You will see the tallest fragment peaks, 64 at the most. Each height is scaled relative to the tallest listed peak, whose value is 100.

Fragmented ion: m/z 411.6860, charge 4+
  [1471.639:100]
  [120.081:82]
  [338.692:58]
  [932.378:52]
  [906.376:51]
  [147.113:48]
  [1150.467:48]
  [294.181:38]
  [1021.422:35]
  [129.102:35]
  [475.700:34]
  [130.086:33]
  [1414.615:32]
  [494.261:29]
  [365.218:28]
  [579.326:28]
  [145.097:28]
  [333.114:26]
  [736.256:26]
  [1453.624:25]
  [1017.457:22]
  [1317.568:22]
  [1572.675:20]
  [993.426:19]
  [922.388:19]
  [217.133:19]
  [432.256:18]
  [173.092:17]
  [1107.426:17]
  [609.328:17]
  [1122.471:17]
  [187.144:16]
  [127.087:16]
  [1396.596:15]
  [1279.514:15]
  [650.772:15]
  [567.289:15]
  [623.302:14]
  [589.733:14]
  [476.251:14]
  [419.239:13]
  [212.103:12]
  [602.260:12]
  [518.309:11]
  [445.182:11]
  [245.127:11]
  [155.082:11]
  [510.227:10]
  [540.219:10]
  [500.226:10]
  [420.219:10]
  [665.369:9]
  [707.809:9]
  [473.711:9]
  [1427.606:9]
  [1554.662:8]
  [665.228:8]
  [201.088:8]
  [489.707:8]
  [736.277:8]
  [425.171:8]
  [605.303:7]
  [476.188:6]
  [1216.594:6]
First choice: ATGPNGEALTAEEAFK, carrying a calcium ion in place of two protons (+37.947 Da) at an undetermined site (good)
Protein: Phenylalanine ammonia-lyase 1 (PAL1, P35510)
Location: 233-248
Protein's organism: Arabidopsis thaliana
Neutral mass: 1642.715 Da
Peaks accounted for:
  [1471.639:100] <y14>
  [120.081:82] <Imm-F>
  [338.692:58] <?>
  [932.378:52] <b10-18>
  [906.376:51] <?>
  [147.113:48] <y1>
  [1150.467:48] <b12>
  [294.181:38] <y2>
  [1021.422:35] <b11>
  [129.102:35] <y1-18>
  [475.700:34] <?>
  [130.086:33] <y1-17>
  [1414.615:32] <y13>
  [494.261:29] <y4>
  [365.218:28] <y3>
  [579.326:28] <?>
  [145.097:28] <a2>
  [333.114:26] <?>
  [736.256:26] <b8>
  [1453.624:25] <y14-18>
  [1017.457:22] <?>
  [1317.568:22] <y12>
  [1572.675:20] <y15>
  [993.426:19] <a11>
  [922.388:19] <?>
  [217.133:19] <?>
  [432.256:18] <?>
  [173.092:17] <b2>
  [1107.426:17] <?>
  [609.328:17] <?>
  [1122.471:17] <a12>
  [187.144:16] <?>
  [127.087:16] <?>
  [1396.596:15] <y13-18>
  [1279.514:15] <b13>
  [650.772:15] <y12-17^2+>
  [567.289:15] <?>
  [623.302:14] <y5>
  [589.733:14] <?>
  [476.251:14] <y4-18>
  [419.239:13] <?>
  [212.103:12] <b3-18>
  [602.260:12] <y11^2+>
  [518.309:11] <?>
  [445.182:11] <?>
  [245.127:11] <?>
  [155.082:11] <b2-18>
  [510.227:10] <?>
  [540.219:10] <?>
  [500.226:10] <?>
  [420.219:10] <?>
  [665.369:9] <?>
  [707.809:9] <y13^2+>
  [473.711:9] <?>
  [1427.606:9] <?>
  [1554.662:8] <y15-18>
  [665.228:8] <?>
  [201.088:8] <internal AE>
  [489.707:8] <?>
  [736.277:8] <?>
  [425.171:8] <?>
  [605.303:7] <?>
  [476.188:6] <?>
  [1216.594:6] <?>

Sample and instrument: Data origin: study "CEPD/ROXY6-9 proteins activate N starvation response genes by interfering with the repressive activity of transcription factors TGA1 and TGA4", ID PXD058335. This sample is of Arabidopsis thaliana origin. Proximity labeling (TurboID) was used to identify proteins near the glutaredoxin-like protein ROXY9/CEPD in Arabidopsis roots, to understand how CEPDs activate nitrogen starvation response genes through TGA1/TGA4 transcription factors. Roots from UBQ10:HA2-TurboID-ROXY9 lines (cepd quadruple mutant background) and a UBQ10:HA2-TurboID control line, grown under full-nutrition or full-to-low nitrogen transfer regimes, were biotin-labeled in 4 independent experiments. Sample conditions: strain: Col-0; material: root; treatment: biotin 150 µM, 1 h; extract: streptavidin pull-down of biotinylated proteins. enzyme=trypsin. Instrument | Q Exactive HF. These are deconvoluted peaks, so an ion of higher charge, the precursor included, can appear at its 1+ m/z.